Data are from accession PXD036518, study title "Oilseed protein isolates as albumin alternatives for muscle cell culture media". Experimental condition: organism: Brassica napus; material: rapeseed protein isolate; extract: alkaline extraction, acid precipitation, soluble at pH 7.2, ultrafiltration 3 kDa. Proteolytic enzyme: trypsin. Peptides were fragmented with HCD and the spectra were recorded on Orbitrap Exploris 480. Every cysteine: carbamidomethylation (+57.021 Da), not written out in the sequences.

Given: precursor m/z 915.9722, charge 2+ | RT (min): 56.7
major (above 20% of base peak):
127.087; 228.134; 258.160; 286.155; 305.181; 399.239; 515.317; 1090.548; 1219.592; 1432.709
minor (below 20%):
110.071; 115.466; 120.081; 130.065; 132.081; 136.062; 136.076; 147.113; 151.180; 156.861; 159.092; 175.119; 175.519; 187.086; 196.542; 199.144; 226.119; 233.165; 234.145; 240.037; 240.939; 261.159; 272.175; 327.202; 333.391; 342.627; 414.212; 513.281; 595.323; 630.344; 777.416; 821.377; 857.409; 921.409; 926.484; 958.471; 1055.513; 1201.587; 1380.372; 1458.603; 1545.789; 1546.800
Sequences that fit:
  VWLNVEGQQFDPIASK: 0.99
Modifications: none; Molecular formula: C84H127N21O25; Monoisotopic mass: 1829.9312 Da; Error: -0.7 ppm; Explained intensity: 65%; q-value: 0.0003; Residues the ladder does not order: V1-W2, G7-Q9, P12-I13
Ion assignments: y1 at 147.113; y2 at 234.145; y3 at 305.181; y5 at 515.317; y6 at 630.344; y7 at 777.416; y10 at 1090.548; y11 at 1219.592; y13 at 1432.709; y14 at 1545.789; b2 at 286.155; b3 at 399.239; b4 at 513.281; b10 at 1201.587; b5-NH3 at 595.323; a2 at 258.160; LN internal at 228.134; LNV internal at 327.202; WLN internal at 414.212; imm(F) at 120.081; imm(W) at 159.092; y14 13C at 1546.800